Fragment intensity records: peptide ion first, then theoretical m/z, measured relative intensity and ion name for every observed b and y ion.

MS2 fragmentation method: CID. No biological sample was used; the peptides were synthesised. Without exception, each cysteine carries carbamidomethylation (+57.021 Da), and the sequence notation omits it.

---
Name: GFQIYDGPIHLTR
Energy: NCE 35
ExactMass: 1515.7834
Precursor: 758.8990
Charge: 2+
MZ: [276.167,333.156,368.727,389.251,397.238,446.240,454.751,526.310,536.283,592.825,609.303,621.319,639.394,656.854,724.330,730.388,736.446,781.352,793.468,878.404,908.495,991.488,1071.558,1128.547,1184.642,1241.631,1312.701,1342.679]
I: [41,184,4,70,26,112,12,162,23,65,77,4,29,84,165,20,149,15,1000,5,380,41,516,65,144,57,6,31]
assignment: ["y(2)+","b(3)+","y(6)++","y(3)+","y(7)++","b(4)+","y(8)++","y(4)+","y(9)++","y(10)++","b(5)+","b(11)++","y(5)+","y(11)++","b(6)+","y(12)++","y(6)+","b(7)+","y(7)+","b(8)+","y(8)+","b(9)+","y(9)+","b(10)+","y(10)+","b(11)+","y(11)+","b(12)+"]

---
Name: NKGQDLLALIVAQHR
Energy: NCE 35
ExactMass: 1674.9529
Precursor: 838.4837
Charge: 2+
MZ: [243.145,300.167,312.178,385.214,428.225,440.236,454.277,477.274,511.274,543.252,567.361,583.351,610.342,618.869,656.336,717.415,723.426,751.428,769.420,781.462,840.457,907.547,953.541,1020.631,1066.625,1133.715,1165.694,1236.731,1248.742,1364.790,1376.801,1433.822,1501.849]
I: [29,48,95,31,86,236,48,4,696,331,55,28,998,50,306,538,810,111,386,744,5,1000,418,667,401,694,420,137,335,108,104,303,300]
assignment: ["b(2)+","b(3)+","y(2)+","b(7)++","b(4)+","y(3)+","y(8)++","b(9)++","y(4)+","b(5)+","y(10)++","b(11)++","y(5)+","b(12)++","b(6)+","y(13)++","y(6)+","b(14)++","b(7)+","y(14)++","b(8)+","y(8)+","b(9)+","y(9)+","b(10)+","y(10)+","b(11)+","b(12)+","y(11)+","b(13)+","y(12)+","y(13)+","b(14)+"]

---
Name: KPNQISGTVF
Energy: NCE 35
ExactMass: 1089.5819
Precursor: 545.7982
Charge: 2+
MZ: [166.086,226.155,265.155,291.174,340.198,363.201,366.202,413.725,423.224,463.259,468.257,510.256,581.341,623.340,668.373,725.394,751.398,826.442,865.441,925.510,962.494]
I: [248,52,425,3,36,11,25,120,79,789,96,251,389,75,215,85,15,951,62,1000,4]
assignment: ["y(1)+","b(2)+","y(2)+","b(5)++","b(3)+","b(7)++","y(3)+","b(8)++","y(4)+","b(9)++","b(4)+","y(5)+","b(5)+","y(6)+","b(6)+","b(7)+","y(7)+","b(8)+","y(8)+","b(9)+","y(9)+"]

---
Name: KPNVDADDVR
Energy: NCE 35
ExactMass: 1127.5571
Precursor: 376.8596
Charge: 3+
MZ: [175.119,195.111,220.137,226.155,252.624,274.187,277.650,288.143,313.169,340.198,345.656,370.682,389.214,395.190,428.196,439.266,452.212,477.730,504.241,554.293,575.278,625.330,690.305,740.357,855.384]
I: [126,116,7,203,219,283,464,276,470,84,155,586,1000,53,166,135,73,225,447,274,239,153,27,19,4]
assignment: ["y(1)+","y(3)++","b(4)++","b(2)+","y(4)++","y(2)+","b(5)++","y(5)++","b(6)++","b(3)+","y(6)++","b(7)++","y(3)+","y(7)++","b(8)++","b(4)+","y(8)++","b(9)++","y(4)+","b(5)+","y(5)+","b(6)+","y(6)+","b(7)+","b(8)+"]

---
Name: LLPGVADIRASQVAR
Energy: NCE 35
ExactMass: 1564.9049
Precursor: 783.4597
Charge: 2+
MZ: [227.175,246.156,324.228,345.224,381.250,394.230,450.772,468.287,473.283,480.318,508.286,543.804,551.355,560.315,593.339,611.351,631.352,666.382,670.376,696.404,726.918,900.537,935.567,1006.604,1015.564,1086.601,1093.636,1185.670,1221.695,1242.691,1320.763,1339.744,1391.801]
I: [10,2,8,17,13,62,1000,2,27,48,25,14,6,50,34,129,137,43,900,25,120,238,54,19,26,36,13,3,10,8,15,16,107]
assignment: ["b(2)+","y(2)+","b(3)+","y(3)+","b(4)+","y(7)++","y(8)++","b(9)++","y(4)+","b(5)+","y(9)++","y(10)++","b(6)+","y(5)+","y(11)++","b(12)++","y(6)+","b(7)+","y(13)++","b(14)++","y(14)++","y(8)+","b(9)+","b(10)+","y(9)+","y(10)+","b(11)+","y(11)+","b(12)+","y(12)+","b(13)+","y(13)+","b(14)+"]

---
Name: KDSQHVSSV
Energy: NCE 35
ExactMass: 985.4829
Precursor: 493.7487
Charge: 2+
MZ: [205.118,244.129,264.642,292.150,298.643,331.161,348.177,372.188,391.219,391.693,429.701,435.209,459.220,528.278,596.279,695.347,743.368,782.379,858.395,869.411]
I: [277,23,34,250,83,35,267,150,79,455,510,634,91,113,385,1000,242,265,261,31]
assignment: ["y(2)+","b(2)+","y(5)++","y(3)+","b(5)++","b(3)+","b(6)++","y(7)++","y(4)+","b(7)++","y(8)++","b(8)++","b(4)+","y(5)+","b(5)+","b(6)+","y(7)+","b(7)+","y(8)+","b(8)+"]

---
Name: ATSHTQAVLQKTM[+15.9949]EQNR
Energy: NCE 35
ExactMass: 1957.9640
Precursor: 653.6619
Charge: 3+
MZ: [199.095,209.114,260.124,289.162,347.153,349.167,397.677,398.701,417.220,455.243,461.724,498.231,519.272,525.753,546.263,582.296,583.320,626.289,633.844,667.348,693.298,697.326,707.361,731.378,771.883,781.901,794.346,796.395,850.431,892.933,893.947,909.479,922.441,944.471,1037.537,1050.500,1163.584,1165.632,1262.652,1333.689]
I: [4,11,11,22,30,19,162,66,203,75,269,95,35,53,255,271,127,1000,508,126,175,141,26,379,128,736,464,320,202,101,504,186,192,18,172,51,27,57,5,4]
assignment: ["b(4)++","y(3)++","b(3)+","y(2)+","y(5)++","b(7)++","y(6)++","b(8)++","y(3)+","b(9)++","y(7)++","b(5)+","b(10)++","y(8)++","y(4)+","y(9)++","b(11)++","b(6)+","b(12)++","y(11)++","y(5)+","b(7)+","b(13)++","y(12)++","b(14)++","y(13)++","y(6)+","b(8)+","y(14)++","b(16)++","y(15)++","b(9)+","y(7)+","y(16)++","b(10)+","y(8)+","y(9)+","b(11)+","y(10)+","y(11)+"]

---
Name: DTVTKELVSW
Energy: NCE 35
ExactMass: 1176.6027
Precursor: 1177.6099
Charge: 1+
MZ: [417.198,504.282,545.293,633.324,674.336,761.419,787.420,862.467,886.488,961.535,973.520,1062.583]
I: [63,6,69,5,209,113,350,75,1000,24,502,112]
assignment: ["b(4)+","y(4)+","b(5)+","y(5)+","b(6)+","y(6)+","b(7)+","y(7)+","b(8)+","y(8)+","b(9)+","y(9)+"]

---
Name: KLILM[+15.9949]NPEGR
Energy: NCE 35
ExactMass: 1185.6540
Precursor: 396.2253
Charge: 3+
MZ: [175.119,178.139,181.095,229.622,232.140,234.681,242.186,286.643,308.199,355.270,360.161,361.183,365.220,416.703,458.236,468.354,478.268,529.787,572.279,615.390,719.314,729.433,832.398]
I: [48,1,1,876,136,8,81,133,1000,281,308,158,622,418,701,388,68,98,270,219,5,267,1]
assignment: ["y(1)+","b(3)++","y(3)++","y(4)++","y(2)+","b(4)++","b(2)+","y(5)++","b(5)++","b(3)+","y(6)++","y(3)+","b(6)++","y(7)++","y(4)+","b(4)+","b(8)++","y(9)++","y(5)+","b(5)+","y(6)+","b(6)+","y(7)+"]